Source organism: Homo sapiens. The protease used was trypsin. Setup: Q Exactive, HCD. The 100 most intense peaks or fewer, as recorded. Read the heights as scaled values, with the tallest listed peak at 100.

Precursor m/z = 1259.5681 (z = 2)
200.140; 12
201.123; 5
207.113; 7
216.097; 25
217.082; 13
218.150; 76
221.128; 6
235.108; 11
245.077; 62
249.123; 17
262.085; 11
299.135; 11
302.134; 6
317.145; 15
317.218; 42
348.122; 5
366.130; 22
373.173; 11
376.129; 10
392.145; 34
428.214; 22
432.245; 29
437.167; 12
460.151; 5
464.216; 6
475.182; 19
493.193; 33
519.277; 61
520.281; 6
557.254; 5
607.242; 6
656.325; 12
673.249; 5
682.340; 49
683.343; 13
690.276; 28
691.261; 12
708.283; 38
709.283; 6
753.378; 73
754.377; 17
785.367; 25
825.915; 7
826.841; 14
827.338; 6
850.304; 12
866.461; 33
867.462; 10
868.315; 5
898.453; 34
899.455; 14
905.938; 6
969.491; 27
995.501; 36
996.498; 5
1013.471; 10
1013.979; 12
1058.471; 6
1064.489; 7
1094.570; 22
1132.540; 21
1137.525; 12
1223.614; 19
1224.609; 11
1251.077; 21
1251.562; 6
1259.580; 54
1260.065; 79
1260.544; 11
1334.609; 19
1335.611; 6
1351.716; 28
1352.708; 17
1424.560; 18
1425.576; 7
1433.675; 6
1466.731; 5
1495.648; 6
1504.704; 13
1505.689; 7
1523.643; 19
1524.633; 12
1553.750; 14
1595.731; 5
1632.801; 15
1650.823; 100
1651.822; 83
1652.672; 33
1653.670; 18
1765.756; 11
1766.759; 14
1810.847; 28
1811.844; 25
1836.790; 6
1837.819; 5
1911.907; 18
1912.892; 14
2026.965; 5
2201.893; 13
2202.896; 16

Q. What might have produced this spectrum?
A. DEFTNTC(cam)PSDKEVEIAYSDVAK (confidence 0.99)

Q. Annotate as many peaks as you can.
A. 1650.82 y15 | 1651.82 y15 isotope | 218.15 y2 | 753.38 y7 | 245.08 b2 | 519.28 y5 | 682.34 y6 | 317.22 y3 | 708.28 b6 | 995.50 y9 | 392.15 b3 | 1652.67 b14 | 866.46 y8 | 493.19 b4 | 432.25 y4 | 1810.85 y16 | 690.28 b6-H2O | 1351.72 y12 | 1811.84 y16 isotope | 216.10 internal TN | 366.13 internal YSD | 428.21 internal PSDK | 1094.57 y10 | 1523.64 b13 | 475.18 b4-H2O | 1223.61 y11 | 1424.56 b12 | 1911.91 y17 | 1653.67 b14 isotope | 249.12 internal FT | 1352.71 y12 isotope | 754.38 y7 isotope | 1632.80 y15-H2O | 317.15 internal TNT | 1766.76 b15 isotope | 826.84 b14++ | 683.34 y6 isotope | 217.08 a2 | 437.17 internal AYSD | 1137.53 y20++ | 1524.63 b13 isotope | 850.30 b7-H2O | 200.14 y2-H2O | 691.26 b6-NH3 | 656.33 internal PSDKEV | 1013.98 y18++ isotope | 235.11 internal AY | 262.09 internal TC(cam) | 1765.76 b15 | 299.14 internal TNT-H2O | 373.17 internal DKE | 1224.61 y11 isotope | 376.13 internal NTC(cam) | 1013.47 y18++ | 867.46 y8 isotope | 825.92 y15++ | 1425.58 b12 isotope | 207.11 internal AY-CO | 709.28 b6 isotope | 1836.79 b16 | 827.34 b14++ isotope | 221.13 internal FT-CO | 520.28 y5 isotope | 464.22 internal FTNT | 905.94 y16++ | 302.13 internal SDV | 460.15 internal C(cam)PSD | 868.32 b7 | 557.25 internal PSDKE | 201.12 y2-NH3 | 1466.73 y13 | 996.50 y9 isotope

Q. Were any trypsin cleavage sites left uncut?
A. Cleavage was missed after K11, for a total of 1.